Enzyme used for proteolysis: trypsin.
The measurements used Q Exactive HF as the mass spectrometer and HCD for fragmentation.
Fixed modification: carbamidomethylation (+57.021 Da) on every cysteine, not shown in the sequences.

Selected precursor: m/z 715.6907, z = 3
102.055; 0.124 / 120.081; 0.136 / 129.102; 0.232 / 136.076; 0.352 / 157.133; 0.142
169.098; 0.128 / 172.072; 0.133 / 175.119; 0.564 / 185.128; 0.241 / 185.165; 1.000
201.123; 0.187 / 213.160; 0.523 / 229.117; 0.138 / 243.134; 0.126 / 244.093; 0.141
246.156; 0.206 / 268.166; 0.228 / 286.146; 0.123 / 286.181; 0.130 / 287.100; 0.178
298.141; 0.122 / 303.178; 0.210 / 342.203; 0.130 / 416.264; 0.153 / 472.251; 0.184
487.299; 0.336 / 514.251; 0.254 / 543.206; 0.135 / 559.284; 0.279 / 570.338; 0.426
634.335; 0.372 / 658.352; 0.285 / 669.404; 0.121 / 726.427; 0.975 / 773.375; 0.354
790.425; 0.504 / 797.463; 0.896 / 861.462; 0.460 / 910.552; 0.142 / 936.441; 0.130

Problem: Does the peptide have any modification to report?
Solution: No, there is none to report.

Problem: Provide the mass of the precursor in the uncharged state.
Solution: A neutral mass of 2144.050 Da follows from (m/z − 1.00728) × 3.

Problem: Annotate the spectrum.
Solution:
  175.119 y1
  246.156 y2
  472.251 y4
  559.284 y5
  658.352 y6
  773.375 y7
  936.441 y8
  185.128 b2
  268.166 b3-H2O
  157.133 a2
  298.141 int(PAE)
  514.251 int(PSTLD)
  102.055 imm(E)
  136.076 imm(Y)

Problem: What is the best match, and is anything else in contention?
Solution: LATLPSTLDPAEYDVSPEAR, probability 0.99
Another precursor seems to contribute: VIESTQDLGNDLAGVM[+15.9949]ALQR [z=3] - b2 213.160, y2 303.178, b3 342.203, y3 416.264, y4 487.299, y5 634.335, y7 790.425, y8 861.462